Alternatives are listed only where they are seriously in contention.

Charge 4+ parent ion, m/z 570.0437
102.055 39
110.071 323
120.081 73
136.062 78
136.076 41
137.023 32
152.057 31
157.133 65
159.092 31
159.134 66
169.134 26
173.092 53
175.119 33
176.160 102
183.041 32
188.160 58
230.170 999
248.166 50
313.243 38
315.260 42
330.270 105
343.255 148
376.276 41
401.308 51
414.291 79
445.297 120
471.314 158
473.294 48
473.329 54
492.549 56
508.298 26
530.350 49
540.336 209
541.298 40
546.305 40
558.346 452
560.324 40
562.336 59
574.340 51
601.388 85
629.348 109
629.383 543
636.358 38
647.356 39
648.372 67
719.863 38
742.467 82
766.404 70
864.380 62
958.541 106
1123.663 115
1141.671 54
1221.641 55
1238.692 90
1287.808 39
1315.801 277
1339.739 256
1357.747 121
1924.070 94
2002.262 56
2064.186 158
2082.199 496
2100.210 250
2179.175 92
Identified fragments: b1 +(tmt)-L 343.255 | b2 +A 414.291 | b3 +G 471.314 | b4 +S 558.346 | b5 +A 629.383 | b6 +L 742.467 | b8 +TD 958.541 | b9 +K(tmt) 1315.801 | y2-H3PO4 445.297 | y3-H3PO4 560.324 | y5-H3PO4 864.380 | y6-H3PO4 1221.641 | b4-H2O 540.336 | a1 315.260 | a4 530.350 | a5 601.388 | a9 1287.808 | internal TDK(tmt) 574.340 | imm H 110.071 | whole tag 230.170
Rank 1: (tmt)-LAGSALTDK(tmt)HS(ph)DK(tmt)S(ph) (prob. 98%)
PTMs: a TMT 6/10/11-plex tag on the N-terminus, a TMT 6/10/11-plex tag on K9, phosphorylation on S11, a TMT 6/10/11-plex tag on K13 and phosphorylation on S14; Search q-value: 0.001; Source protein: Rho guanine nucleotide exchange factor 12 (ARHGEF12, Q9NZN5); Position in protein: 1531-1544

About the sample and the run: The origin of the sample is Homo sapiens. Recorded for this sample: strain: SPC2 induced pluripotent stem cell line; material: iPSC-derived alveolar epithelial type 2 cells; time: day 113 of differentiation; medium: CK+DCI medium, 3D Matrigel alveolospheres. The proteins underwent trypsin digestion. Tandem mass spectra were obtained on Q Exactive HF-X. Note that fragments of known charge are reported as if singly charged.